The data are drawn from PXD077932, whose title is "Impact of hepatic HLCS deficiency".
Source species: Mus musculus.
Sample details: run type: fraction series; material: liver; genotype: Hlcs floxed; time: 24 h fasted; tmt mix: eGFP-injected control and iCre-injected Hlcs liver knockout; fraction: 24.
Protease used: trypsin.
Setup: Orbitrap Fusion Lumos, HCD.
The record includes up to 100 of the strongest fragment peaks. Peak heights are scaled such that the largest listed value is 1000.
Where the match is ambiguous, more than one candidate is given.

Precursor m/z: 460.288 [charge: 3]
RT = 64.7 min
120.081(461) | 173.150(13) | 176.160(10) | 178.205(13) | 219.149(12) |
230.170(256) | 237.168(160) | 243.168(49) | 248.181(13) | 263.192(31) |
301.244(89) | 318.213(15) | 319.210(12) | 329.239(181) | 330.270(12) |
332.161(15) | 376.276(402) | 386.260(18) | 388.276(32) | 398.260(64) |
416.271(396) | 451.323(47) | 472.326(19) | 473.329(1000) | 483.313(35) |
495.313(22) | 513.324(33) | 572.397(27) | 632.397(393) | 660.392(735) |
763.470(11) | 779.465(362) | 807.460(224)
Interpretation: [TMT6plex]-VSPFFVPK[TMT6plex]
Confidence in the match: 0.99
PTMs: a TMT 6/10/11-plex tag on the N-terminus and a TMT 6/10/11-plex tag on K8
Theoretical neutral mass: 1377.8426 Da
Bond coverage: 7 of 7
Interpreted peaks:
- 376.276: y1
- 473.329: y2
- 237.168: y2^2
- 572.397: y3
- 329.239: b1
- 416.271: b2
- 513.324: b3
- 660.392: b4
- 807.460: b5
- 398.260: b2-18
- 495.313: b3-18
- 301.244: a1
- 388.276: a2
- 632.397: a4
- 779.465: a5
- 332.161: int(SPF)
- 120.081: imm F
- 230.170: whole tag